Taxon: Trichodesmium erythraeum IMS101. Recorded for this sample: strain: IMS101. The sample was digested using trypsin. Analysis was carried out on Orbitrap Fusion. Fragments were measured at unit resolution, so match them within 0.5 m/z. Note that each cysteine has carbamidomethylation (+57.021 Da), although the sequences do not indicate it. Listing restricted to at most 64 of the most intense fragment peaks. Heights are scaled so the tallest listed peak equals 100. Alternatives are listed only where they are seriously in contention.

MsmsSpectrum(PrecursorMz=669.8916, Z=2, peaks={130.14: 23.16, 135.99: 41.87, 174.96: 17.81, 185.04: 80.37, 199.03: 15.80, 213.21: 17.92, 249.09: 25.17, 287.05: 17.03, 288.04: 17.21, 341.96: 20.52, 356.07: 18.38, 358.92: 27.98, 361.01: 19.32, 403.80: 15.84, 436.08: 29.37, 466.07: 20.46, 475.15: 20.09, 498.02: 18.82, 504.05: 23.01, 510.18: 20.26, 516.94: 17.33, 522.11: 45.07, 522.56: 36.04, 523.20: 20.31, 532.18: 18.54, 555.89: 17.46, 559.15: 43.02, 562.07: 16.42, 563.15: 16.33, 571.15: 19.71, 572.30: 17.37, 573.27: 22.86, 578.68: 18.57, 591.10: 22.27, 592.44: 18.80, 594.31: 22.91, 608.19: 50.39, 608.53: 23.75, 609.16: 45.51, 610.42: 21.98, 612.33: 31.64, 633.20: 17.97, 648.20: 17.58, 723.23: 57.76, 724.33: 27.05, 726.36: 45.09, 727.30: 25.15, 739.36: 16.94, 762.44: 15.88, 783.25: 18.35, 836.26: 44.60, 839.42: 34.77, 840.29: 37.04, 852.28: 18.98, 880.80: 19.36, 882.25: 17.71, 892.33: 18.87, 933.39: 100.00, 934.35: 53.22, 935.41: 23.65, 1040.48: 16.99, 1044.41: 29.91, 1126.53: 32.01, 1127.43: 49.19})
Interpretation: VISSIINHSLQK [fairly confident]
Theoretical neutral mass: 1337.7667 Da | Mass error: +1.5 ppm | Explained intensity: 16% | Cleavages seen: 5 of 11 | Protein: Uncharacterized protein (Tery_0213, Q119X2) | Residues: 17-28 | Species: Trichodesmium erythraeum | Precursor neutral mass: 1337.769 Da
Interpreted peaks: [(475.15, "y4"), (612.33, "y5"), (726.36, "y6"), (839.42, "y7"), (1126.53, "y10"), (213.21, "b2"), (594.31, "y5-18"), (185.04, "a2")]